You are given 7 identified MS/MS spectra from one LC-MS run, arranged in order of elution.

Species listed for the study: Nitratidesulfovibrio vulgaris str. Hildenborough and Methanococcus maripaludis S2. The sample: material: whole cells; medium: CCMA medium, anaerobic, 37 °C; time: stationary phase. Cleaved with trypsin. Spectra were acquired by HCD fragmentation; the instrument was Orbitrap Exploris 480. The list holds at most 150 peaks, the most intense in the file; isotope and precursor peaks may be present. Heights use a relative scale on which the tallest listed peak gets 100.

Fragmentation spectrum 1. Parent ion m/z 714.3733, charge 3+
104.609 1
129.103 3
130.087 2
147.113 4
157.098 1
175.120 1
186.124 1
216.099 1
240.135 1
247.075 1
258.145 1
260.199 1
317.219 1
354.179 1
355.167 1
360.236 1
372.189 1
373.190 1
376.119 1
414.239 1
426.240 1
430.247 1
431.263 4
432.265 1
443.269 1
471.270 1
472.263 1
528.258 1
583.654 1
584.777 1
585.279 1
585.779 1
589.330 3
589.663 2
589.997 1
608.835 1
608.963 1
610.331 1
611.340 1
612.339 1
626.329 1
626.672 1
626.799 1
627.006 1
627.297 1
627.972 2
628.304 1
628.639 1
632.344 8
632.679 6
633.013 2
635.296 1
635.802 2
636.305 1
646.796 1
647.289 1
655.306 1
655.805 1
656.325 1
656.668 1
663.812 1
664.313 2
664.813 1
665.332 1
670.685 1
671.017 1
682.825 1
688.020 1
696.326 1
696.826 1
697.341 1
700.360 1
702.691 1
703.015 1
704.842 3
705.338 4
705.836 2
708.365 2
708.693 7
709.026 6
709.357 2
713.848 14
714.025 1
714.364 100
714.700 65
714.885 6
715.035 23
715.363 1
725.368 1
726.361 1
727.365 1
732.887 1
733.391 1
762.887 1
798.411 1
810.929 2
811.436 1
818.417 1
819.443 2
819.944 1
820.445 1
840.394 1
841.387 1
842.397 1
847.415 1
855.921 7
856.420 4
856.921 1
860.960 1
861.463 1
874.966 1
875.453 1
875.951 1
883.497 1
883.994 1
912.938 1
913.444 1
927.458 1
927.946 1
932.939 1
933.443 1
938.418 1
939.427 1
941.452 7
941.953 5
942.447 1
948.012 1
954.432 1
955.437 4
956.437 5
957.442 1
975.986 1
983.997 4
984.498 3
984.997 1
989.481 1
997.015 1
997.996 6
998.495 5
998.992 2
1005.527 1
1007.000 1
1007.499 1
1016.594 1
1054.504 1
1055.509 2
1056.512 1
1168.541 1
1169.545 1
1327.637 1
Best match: MDEKPTRAPVRNEADNGLK (0.90)
Taxon: Nitratidesulfovibrio vulgaris; Neutral mass: 2140.098 Da
Fragment matches: y(1)-H2O at 129.103; y(1)-NH3 at 130.087; y(1) at 147.113; b(2) at 247.075; y(2) at 260.199; y(3) at 317.219; b(3) at 376.119; y(4)-NH3 at 414.239; y(4) at 431.263; y(4) M+1 at 432.265; y(16)^3+ at 589.330; y(16)^3+ M+1 at 589.663; y(16)^3+ M+2 at 589.997; b(11)-H2O^2+ at 632.344; y(18)^3+ at 670.685; y(18)^3+ M+1 at 671.017; precursor-H2O^3+ at 708.365; precursor-NH3^3+ at 708.693; precursor-NH3^3+ M+1 at 709.026; precursor-NH3^3+ M+2 at 709.357; precursor^3+ at 714.364; precursor^3+ M+1 at 714.700; precursor^3+ M+2 at 715.035; precursor^3+ M+3 at 715.363; b(13)^2+ at 762.887; b(14)^2+ at 798.411; y(15)-NH3^2+ at 810.929; y(15)-NH3^2+ M+1 at 811.436; y(15)^2+ at 819.443; y(15)^2+ M+1 at 819.944; y(15)^2+ M+2 at 820.445; b(7)-NH3 at 841.387; y(8)-H2O at 842.397; b(15)^2+ at 855.921; b(15)^2+ M+1 at 856.420; b(15)^2+ M+2 at 856.921; y(16)^2+ at 883.497; y(16)^2+ M+1 at 883.994; b(16)^2+ at 912.938; b(16)^2+ M+1 at 913.444; b(17)-NH3^2+ at 932.939; b(17)-NH3^2+ M+1 at 933.443; b(17)^2+ at 941.452; b(17)^2+ M+1 at 941.953; b(17)^2+ M+2 at 942.447; y(17)^2+ at 948.012; b(18)-NH3^2+ at 989.481; y(18)-NH3^2+ at 997.015; b(18)^2+ at 997.996; b(18)^2+ M+1 at 998.495; b(18)^2+ M+2 at 998.992; y(18)^2+ at 1005.527
Likely interfering peptide: VGTNVNDDSYGKR (2+, m/z 712.85): b(2) at 157.098; y(1) at 175.120; b(3) at 258.145; y(3) at 360.236; b(4) at 372.189; y(5) at 610.331; y(7) at 840.394; y(8) at 954.432

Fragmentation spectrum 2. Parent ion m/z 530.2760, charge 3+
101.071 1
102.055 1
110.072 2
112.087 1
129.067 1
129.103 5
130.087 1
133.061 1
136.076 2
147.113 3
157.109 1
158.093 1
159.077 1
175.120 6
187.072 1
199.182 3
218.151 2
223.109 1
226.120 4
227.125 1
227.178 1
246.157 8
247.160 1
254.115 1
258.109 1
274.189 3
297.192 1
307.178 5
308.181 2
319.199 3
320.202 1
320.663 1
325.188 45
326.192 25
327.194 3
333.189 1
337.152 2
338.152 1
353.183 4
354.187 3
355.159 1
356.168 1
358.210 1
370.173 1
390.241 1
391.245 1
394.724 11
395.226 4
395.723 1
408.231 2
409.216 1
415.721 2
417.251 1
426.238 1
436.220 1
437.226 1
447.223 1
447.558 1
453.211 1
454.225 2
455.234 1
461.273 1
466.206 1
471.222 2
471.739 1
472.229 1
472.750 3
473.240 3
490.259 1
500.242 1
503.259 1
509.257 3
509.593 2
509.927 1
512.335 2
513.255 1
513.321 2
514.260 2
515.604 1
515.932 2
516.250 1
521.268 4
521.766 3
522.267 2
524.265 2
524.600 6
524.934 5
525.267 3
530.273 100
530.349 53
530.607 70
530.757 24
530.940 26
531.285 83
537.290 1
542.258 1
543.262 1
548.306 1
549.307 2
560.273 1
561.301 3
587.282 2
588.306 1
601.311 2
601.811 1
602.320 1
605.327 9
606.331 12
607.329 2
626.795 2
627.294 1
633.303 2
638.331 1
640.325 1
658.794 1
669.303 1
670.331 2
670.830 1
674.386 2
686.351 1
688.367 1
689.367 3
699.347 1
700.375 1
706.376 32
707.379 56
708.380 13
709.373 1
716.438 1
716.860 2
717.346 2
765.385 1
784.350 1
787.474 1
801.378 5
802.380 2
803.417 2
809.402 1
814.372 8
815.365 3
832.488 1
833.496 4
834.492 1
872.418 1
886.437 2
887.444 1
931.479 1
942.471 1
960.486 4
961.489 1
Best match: RTEEAVDAVREGTR (0.90)
Taxon: Nitratidesulfovibrio vulgaris; Neutral mass: 1587.806 Da
Fragment matches: E immonium at 102.055; R-NH3 immonium at 112.087; y(1)-H2O at 157.109; y(1)-NH3 at 158.093; y(1) at 175.120; y(4)-NH3^2+ at 223.109; y(3) at 333.189; b(3)-NH3 at 370.173; y(7)^2+ at 394.724; y(7)^2+ M+1 at 395.226; b(4) at 516.250; precursor-NH3^3+ at 524.600; precursor-NH3^3+ M+1 at 524.934; precursor-NH3^3+ M+2 at 525.267; precursor^3+ at 530.273; precursor^3+ M+1 at 530.607; precursor^3+ M+2 at 530.940; y(10)^2+ at 537.290; b(5) at 587.282; y(5)-NH3 at 601.311; y(5)-NH3 M+1 at 602.320; b(6) at 686.351; b(13)-NH3^2+ at 699.347; y(6)-NH3 at 700.375; y(13)^2+ at 716.860; b(7)-NH3 at 784.350; b(7) at 801.378; b(7) M+1 at 802.380; b(8) at 872.418; y(8)-NH3 at 886.437; y(8)-NH3 M+1 at 887.444

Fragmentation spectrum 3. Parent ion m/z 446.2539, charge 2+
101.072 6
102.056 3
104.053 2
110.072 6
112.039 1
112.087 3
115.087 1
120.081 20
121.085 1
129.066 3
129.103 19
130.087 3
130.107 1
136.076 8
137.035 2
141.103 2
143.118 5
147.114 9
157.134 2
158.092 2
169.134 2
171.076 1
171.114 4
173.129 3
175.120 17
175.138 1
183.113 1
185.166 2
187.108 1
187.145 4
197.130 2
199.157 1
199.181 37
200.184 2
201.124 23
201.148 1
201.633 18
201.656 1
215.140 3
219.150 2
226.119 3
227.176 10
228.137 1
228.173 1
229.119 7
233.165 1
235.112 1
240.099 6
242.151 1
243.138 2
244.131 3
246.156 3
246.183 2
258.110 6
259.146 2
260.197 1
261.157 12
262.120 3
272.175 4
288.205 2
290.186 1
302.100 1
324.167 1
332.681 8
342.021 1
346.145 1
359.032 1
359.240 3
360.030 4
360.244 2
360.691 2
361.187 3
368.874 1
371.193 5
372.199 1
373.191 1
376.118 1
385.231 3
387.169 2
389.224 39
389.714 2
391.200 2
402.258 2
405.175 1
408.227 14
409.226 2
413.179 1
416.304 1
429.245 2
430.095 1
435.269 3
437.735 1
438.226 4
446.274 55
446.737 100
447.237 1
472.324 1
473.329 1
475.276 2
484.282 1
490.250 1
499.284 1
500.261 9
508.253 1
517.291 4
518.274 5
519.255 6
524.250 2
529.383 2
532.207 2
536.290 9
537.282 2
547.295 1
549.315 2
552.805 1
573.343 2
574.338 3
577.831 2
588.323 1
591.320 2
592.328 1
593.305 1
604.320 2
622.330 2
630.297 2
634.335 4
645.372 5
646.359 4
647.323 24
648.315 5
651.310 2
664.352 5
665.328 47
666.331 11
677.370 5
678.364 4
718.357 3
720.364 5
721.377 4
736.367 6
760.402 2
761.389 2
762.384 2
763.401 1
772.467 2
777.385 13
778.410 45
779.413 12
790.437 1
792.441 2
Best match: ILEQFNK (0.99)
Taxon: Methanococcus maripaludis; Neutral mass: 890.493 Da
Fragment matches: Q immonium at 101.072; E immonium at 102.056; F immonium at 120.081; F immonium M+1 at 121.085; y(1)-H2O at 129.103; y(1)-NH3 at 130.087; y(1)-H2O M+1 at 130.107; y(1) at 147.114; a(2) at 199.181; a(2) M+1 at 200.184; b(2) at 227.176; y(2)-NH3 at 244.131; y(2) at 261.157; int(LEQ) at 371.193; int(LEQ) M+1 at 372.199; y(6)^2+ at 389.714; y(3)-NH3 at 391.200; y(3) at 408.227; y(3) M+1 at 409.226; precursor-NH3^2+ at 437.735; b(4) at 484.282; y(4)-H2O at 518.274; y(4)-NH3 at 519.255; y(4) at 536.290; y(5)-H2O at 647.323; y(5) at 665.328; y(5) M+1 at 666.331; y(6)-H2O at 760.402; y(6)-NH3 at 761.389; y(6) at 778.410; y(6) M+1 at 779.413

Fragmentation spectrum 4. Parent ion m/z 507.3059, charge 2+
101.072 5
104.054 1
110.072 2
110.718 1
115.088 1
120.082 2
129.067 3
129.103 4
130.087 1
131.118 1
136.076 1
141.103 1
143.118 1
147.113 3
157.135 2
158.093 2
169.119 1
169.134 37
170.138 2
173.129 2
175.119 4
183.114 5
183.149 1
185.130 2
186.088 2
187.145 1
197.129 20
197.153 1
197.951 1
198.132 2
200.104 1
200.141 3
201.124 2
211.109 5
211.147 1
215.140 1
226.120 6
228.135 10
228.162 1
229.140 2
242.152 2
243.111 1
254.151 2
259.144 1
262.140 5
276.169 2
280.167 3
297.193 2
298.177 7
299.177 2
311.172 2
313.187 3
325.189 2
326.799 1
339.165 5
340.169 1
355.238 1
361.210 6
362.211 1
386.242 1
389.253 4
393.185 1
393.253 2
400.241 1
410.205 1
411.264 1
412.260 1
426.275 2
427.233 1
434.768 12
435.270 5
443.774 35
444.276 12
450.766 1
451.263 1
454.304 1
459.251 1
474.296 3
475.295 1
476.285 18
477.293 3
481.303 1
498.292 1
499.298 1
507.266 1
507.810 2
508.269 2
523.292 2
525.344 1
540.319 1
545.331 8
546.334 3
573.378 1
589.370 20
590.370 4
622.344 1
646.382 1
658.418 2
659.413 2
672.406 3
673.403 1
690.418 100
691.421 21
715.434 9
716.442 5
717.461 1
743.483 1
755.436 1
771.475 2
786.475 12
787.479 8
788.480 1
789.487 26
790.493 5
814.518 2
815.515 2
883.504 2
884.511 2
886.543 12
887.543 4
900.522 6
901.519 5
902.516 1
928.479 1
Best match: LNAGLAIVDK (0.99)
Taxon: Nitratidesulfovibrio vulgaris; Neutral mass: 1012.597 Da
Fragment matches: y(1)-H2O at 129.103; y(1)-NH3 at 130.087; y(1) at 147.113; a(2) at 200.141; b(2)-NH3 at 211.109; b(2) at 228.135; b(2) M+1 at 229.140; y(2) at 262.140; b(3) at 299.177; b(4)-NH3 at 339.165; b(4)-NH3 M+1 at 340.169; y(3) at 361.210; y(3) M+1 at 362.211; y(9)^2+ at 450.766; b(5)-H2O at 451.263; y(4) at 474.296; y(4) M+1 at 475.295; precursor-H2O^2+ at 498.292; b(6)-NH3 at 523.292; b(6) at 540.319; y(5) at 545.331; y(5) M+1 at 546.334; y(6) at 658.418; y(7) at 715.434; y(7) M+1 at 716.442; y(8) at 786.475; y(8) M+1 at 787.479; y(8) M+2 at 788.480; y(9)-NH3 at 883.504; y(9)-NH3 M+1 at 884.511; y(9) at 900.522; y(9) M+1 at 901.519; y(9) M+2 at 902.516

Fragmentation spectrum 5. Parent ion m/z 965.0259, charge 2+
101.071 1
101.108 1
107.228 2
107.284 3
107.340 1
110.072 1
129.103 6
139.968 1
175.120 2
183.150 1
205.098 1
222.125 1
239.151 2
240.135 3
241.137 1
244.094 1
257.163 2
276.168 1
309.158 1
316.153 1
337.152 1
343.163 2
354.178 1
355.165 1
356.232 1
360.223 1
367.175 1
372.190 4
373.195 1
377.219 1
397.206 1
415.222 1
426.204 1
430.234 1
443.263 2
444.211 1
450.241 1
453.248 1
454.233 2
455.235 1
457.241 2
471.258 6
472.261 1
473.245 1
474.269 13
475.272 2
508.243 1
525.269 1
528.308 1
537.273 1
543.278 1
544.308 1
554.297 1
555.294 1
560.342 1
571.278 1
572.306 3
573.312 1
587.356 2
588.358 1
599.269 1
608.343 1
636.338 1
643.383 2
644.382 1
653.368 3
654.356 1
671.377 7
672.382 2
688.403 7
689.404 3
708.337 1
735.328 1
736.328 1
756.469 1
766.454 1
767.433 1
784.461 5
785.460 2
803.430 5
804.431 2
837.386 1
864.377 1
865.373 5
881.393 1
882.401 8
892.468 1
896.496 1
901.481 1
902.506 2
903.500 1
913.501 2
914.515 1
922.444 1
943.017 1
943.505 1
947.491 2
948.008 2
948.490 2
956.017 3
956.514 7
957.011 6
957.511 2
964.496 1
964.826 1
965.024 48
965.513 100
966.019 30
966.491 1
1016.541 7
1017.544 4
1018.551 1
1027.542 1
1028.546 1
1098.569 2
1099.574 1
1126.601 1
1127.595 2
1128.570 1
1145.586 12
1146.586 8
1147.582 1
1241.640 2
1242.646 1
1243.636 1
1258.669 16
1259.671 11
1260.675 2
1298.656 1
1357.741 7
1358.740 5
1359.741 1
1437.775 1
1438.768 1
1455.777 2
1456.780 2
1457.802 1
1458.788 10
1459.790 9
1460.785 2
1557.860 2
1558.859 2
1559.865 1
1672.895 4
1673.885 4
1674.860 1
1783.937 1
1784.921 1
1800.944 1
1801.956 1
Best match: KQDVTVIENVDTLPTTR (0.99)
Taxon: Methanococcus maripaludis; Neutral mass: 1928.037 Da
Fragment matches: Q immonium at 101.071; a(1) at 101.108; y(1) at 175.120; b(2)-H2O at 239.151; b(2)-NH3 at 240.135; b(2)-NH3 M+1 at 241.137; int(QD) at 244.094; b(2) at 257.163; y(2) at 276.168; int(DVT) at 316.153; int(QDV) at 343.163; b(3)-H2O at 354.178; b(3)-NH3 at 355.165; b(3) at 372.190; b(3) M+1 at 373.195; y(3) at 377.219; int(DVTV) at 415.222; a(4) at 443.263; int(QDVT) at 444.211; b(4)-H2O at 453.248; b(4)-NH3 at 454.233; b(4)-NH3 M+1 at 455.235; y(4)-NH3 at 457.241; b(4) at 471.258; b(4) M+1 at 472.261; y(4) at 474.269; y(4) M+1 at 475.272; a(5) at 544.308; b(5)-H2O at 554.297; b(5) at 572.306; b(5) M+1 at 573.312; y(5) at 587.356; y(5) M+1 at 588.358; a(6) at 643.383; a(6) M+1 at 644.382; b(6)-H2O at 653.368; b(6)-NH3 at 654.356; b(6) at 671.377; b(6) M+1 at 672.382; y(6) at 688.403; y(6) M+1 at 689.404; a(7) at 756.469; b(7)-H2O at 766.454; b(7)-NH3 at 767.433; b(7) at 784.461; b(7) M+1 at 785.460; y(7) at 803.430; y(7) M+1 at 804.431; y(16)-NH3^2+ at 892.468; y(8) at 902.506; b(8) at 913.501; precursor-H2O^2+ at 956.017; precursor-NH3^2+ at 956.514; precursor-NH3^2+ M+1 at 957.011; precursor-NH3^2+ M+2 at 957.511; precursor^2+ at 965.024; y(9) at 1016.541; y(9) M+1 at 1017.544; y(9) M+2 at 1018.551; b(9) at 1027.542; b(9) M+1 at 1028.546; y(10) at 1145.586; y(10) M+1 at 1146.586; y(10) M+2 at 1147.582; b(11) at 1241.640; b(11) M+1 at 1242.646; y(11) at 1258.669; y(11) M+1 at 1259.671; y(11) M+2 at 1260.675; y(12) at 1357.741; y(12) M+1 at 1358.740; y(12) M+2 at 1359.741; b(13)-H2O at 1437.775; b(13)-H2O M+1 at 1438.768; b(13) at 1455.777; b(13) M+1 at 1456.780; y(13) at 1458.788; y(13) M+1 at 1459.790; y(13) M+2 at 1460.785; y(14) at 1557.860; y(14) M+1 at 1558.859; y(14) M+2 at 1559.865; y(15) at 1672.895; y(15) M+1 at 1673.885; y(16) at 1800.944; y(16) M+1 at 1801.956

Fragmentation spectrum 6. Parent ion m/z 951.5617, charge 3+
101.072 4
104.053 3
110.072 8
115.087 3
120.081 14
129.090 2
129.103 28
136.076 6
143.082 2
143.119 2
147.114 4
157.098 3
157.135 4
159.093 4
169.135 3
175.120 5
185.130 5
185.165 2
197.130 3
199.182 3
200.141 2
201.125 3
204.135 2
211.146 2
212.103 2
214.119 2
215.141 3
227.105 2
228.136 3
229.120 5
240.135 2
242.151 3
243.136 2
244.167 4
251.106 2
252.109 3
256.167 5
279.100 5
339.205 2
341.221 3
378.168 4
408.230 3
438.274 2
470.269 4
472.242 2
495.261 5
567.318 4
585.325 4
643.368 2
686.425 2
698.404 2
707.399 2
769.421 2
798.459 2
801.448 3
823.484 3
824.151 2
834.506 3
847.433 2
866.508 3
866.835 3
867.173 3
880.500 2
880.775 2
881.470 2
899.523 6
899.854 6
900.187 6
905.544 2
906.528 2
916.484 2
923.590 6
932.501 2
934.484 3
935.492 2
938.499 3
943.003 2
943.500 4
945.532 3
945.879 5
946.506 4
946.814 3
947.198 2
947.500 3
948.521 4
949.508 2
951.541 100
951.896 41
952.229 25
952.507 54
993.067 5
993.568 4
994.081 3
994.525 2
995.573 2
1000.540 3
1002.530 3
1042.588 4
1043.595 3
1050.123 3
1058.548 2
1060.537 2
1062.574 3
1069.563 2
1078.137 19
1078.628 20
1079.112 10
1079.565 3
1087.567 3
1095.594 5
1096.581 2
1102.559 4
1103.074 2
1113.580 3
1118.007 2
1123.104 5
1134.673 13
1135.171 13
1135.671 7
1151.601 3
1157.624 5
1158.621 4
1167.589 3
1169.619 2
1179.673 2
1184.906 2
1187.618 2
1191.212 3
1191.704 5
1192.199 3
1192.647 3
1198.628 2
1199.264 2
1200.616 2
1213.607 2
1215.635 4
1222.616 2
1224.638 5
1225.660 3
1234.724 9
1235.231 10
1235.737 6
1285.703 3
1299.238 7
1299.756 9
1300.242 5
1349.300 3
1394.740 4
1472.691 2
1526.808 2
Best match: GVVESLLGIMKQAIKKDHALLISGFGK (0.99)
Taxon: Nitratidesulfovibrio vulgaris; Neutral mass: 2851.663 Da
Fragment matches: Q immonium at 101.072; M immonium at 104.053; H immonium at 110.072; F immonium at 120.081; a(2) at 129.103; y(1) at 147.114; b(2) at 157.098; y(2) at 204.135; b(3) at 256.167; y(4) at 408.230; b(5) at 472.242; y(5) at 495.261; b(6)-H2O at 567.318; b(6) at 585.325; y(12)^2+ at 643.368; b(7) at 698.404; y(8) at 834.506; y(24)^3+ at 866.508; y(24)^3+ M+1 at 866.835; y(24)^3+ M+2 at 867.173; y(25)^3+ at 899.523; y(25)^3+ M+1 at 899.854; y(25)^3+ M+2 at 900.187; y(9) at 905.544; precursor-H2O^3+ at 945.532; precursor-NH3^3+ at 945.879; y(18)^2+ at 993.067; y(18)^2+ M+1 at 993.568; y(10) at 1042.588; y(10) M+1 at 1043.595; y(20)^2+ at 1078.137; y(21)^2+ at 1134.673; y(21)^2+ M+1 at 1135.171; y(21)^2+ M+2 at 1135.671; y(11) at 1157.624; y(11) M+1 at 1158.621; y(22)^2+ at 1191.212; y(22)^2+ M+1 at 1191.704; y(22)^2+ M+2 at 1192.199; y(23)^2+ at 1234.724; y(23)^2+ M+1 at 1235.231; y(23)^2+ M+2 at 1235.737; y(12) at 1285.703; y(24)^2+ at 1299.238

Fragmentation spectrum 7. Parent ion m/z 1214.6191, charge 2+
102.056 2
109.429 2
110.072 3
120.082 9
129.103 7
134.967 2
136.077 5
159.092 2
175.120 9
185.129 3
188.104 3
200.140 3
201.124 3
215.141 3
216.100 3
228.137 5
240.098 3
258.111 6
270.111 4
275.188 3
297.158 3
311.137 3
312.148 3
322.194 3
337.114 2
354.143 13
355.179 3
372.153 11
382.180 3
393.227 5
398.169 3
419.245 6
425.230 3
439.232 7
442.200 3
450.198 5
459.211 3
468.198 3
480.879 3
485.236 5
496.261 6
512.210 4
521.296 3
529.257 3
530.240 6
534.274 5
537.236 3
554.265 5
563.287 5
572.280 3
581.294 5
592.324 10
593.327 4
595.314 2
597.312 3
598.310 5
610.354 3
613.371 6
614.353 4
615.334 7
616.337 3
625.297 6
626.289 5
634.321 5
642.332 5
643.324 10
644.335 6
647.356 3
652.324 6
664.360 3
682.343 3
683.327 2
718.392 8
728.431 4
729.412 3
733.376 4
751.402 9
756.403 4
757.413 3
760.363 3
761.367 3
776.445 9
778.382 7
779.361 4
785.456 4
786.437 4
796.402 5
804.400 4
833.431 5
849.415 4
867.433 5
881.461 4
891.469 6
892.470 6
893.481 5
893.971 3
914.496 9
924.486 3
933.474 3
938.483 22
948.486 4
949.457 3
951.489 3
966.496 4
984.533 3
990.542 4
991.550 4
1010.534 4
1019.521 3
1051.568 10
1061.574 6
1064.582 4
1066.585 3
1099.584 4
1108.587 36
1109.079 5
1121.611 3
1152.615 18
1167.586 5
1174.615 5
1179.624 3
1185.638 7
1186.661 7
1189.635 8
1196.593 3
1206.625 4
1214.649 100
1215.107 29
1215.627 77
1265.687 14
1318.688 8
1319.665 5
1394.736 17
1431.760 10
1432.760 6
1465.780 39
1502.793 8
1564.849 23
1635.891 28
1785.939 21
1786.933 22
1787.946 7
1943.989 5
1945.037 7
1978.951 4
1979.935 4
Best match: EQNISAPWALEQAVDAIAQAFR (0.99)
Taxon: Nitratidesulfovibrio vulgaris; Neutral mass: 2427.224 Da
Fragment matches: a(1) at 102.056; F immonium at 120.082; W immonium at 159.092; y(1) at 175.120; b(2)-H2O at 240.098; b(2) at 258.111; y(2) at 322.194; b(3)-H2O at 354.143; int(APW) at 355.179; b(3) at 372.153; y(3) at 393.227; b(4) at 485.236; y(4) at 521.296; b(5)-H2O at 554.265; b(5) at 572.280; y(5) at 592.324; y(5) M+1 at 593.327; y(11)^2+ at 595.314; b(6)-H2O at 625.297; b(6)-NH3 at 626.289; y(7) at 776.445; y(8) at 891.469; y(8) M+1 at 892.470; y(9) at 990.542; y(9) M+1 at 991.550; y(10) at 1061.574; y(11) at 1189.635; y(12) at 1318.688; y(13) at 1431.760; y(13) M+1 at 1432.760; y(14) at 1502.793; y(16) at 1785.939; y(16) M+1 at 1786.933; y(16) M+2 at 1787.946; y(18) at 1943.989